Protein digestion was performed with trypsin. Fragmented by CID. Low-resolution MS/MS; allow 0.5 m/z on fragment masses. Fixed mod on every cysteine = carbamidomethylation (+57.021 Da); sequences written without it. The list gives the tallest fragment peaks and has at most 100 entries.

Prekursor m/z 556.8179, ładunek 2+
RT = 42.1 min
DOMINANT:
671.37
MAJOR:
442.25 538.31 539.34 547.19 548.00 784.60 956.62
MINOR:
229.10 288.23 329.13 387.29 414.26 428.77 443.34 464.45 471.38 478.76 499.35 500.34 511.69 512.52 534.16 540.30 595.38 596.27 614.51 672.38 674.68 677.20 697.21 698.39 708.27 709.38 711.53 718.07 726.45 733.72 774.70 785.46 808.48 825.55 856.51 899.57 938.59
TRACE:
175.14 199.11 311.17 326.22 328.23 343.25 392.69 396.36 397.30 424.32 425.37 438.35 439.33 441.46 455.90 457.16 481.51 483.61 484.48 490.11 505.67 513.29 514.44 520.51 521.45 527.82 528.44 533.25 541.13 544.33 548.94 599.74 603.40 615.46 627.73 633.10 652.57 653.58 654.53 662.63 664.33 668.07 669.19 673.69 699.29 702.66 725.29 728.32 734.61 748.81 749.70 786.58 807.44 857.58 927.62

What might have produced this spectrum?
GVGDIGNIVLR 90%

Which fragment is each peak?
  175.14 y1
  288.23 y2
  387.29 y3
  500.34 y4
  614.51 y5
  671.37 y6
  784.60 y7
  899.57 y8
  956.62 y9
  478.76 y9^2
  329.13 b4
  442.25 b5
  499.35 b6
  726.45 b8
  825.55 b9
  311.17 b4-H2O
  424.32 b5-H2O
  595.38 b7-H2O
  709.38 b8-NH3
  807.44 b9-H2O
  808.48 b9-NH3
  414.26 a5
  548.00 precursor-H2O^2
  443.34 b5 13C
  615.46 y5 13C
  672.38 y6 13C
  785.46 y7 13C

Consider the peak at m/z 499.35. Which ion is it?
Identity of m/z 499.35: b6 - the first 6 residues (GVGDIG), charge 1+.

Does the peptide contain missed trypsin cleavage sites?
Zero missed sites.

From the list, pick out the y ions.
y1, y2, y3, y4, y5, y6, y7, y8 and y9.

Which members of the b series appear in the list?
b4, b5, b6, b8 and b9.